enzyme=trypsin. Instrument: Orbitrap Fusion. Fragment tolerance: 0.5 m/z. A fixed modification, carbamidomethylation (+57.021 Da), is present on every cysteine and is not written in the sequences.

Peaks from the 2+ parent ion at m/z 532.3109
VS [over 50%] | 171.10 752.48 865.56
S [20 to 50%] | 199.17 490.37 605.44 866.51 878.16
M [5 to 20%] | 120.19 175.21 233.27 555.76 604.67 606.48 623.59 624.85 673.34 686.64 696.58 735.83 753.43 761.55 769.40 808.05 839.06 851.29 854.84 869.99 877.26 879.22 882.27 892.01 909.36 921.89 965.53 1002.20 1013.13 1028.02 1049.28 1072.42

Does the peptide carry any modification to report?
No reportable modification.

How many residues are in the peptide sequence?
A total of 9 residues.

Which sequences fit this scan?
{"VVIFDTTLR": "secure, 99%"}

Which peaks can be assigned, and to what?
  120.19 immonium F
  171.10 a2
  175.21 y1
  199.17 b2
  490.37 y4
  605.44 y5
  606.48 y5 isotope
  752.48 y6
  753.43 y6 isotope
  865.56 y7
  866.51 y7 isotope

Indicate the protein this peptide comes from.
2-isopropylmalate synthase (leuA, Q9ZEY8), residues 5 to 13.

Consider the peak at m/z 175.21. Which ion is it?
Assignment for m/z 175.21: y1, i.e. the last residue (R), charge 1+.

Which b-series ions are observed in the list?
b2.

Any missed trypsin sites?
No site was missed.